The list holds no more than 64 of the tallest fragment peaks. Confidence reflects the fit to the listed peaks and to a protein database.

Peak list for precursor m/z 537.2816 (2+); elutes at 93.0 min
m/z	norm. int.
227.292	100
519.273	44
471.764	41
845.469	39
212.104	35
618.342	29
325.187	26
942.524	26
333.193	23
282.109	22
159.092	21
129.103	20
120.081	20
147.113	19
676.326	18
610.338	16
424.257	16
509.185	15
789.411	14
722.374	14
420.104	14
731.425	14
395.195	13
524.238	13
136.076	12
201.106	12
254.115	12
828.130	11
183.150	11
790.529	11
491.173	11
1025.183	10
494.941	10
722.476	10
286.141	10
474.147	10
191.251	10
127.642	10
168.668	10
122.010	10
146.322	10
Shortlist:
1. MPNIVWWK	99%
Mods: none
Intensity explained: 44%
Bond coverage: 7 of 7
From protein: (thale cress) hypothetical protein (At5g44730, A0A178UJ81)
Protein positions: 72-79
Observed mass: 1072.549 Da
Order taken from the database: none
Peak annotations: 129.103 -> y1-H2O, 147.113 -> y1, 159.092 -> Imm-W, 201.106 -> a2, 325.187 -> int(PNI), 333.193 -> y2, 424.257 -> int(PNIV), 471.764 -> y7 2+, 519.273 -> y3, 610.338 -> int(PNIVW), 618.342 -> y4, 731.425 -> y5, 845.469 -> y6, 942.524 -> y7

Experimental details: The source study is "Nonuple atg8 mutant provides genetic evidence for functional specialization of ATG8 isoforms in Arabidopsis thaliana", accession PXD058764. The origin of the sample is Arabidopsis thaliana. Recorded for this sample: strain: Col-0; material: seedlings, 7-day-old; extract: streptavidin pull-down of biotinylated proteins, on-bead trypsin digest. Proteins were subjected to digestion with trypsin. The fragmentation method was HCD, and the measurements were made on Orbitrap Exploris 480.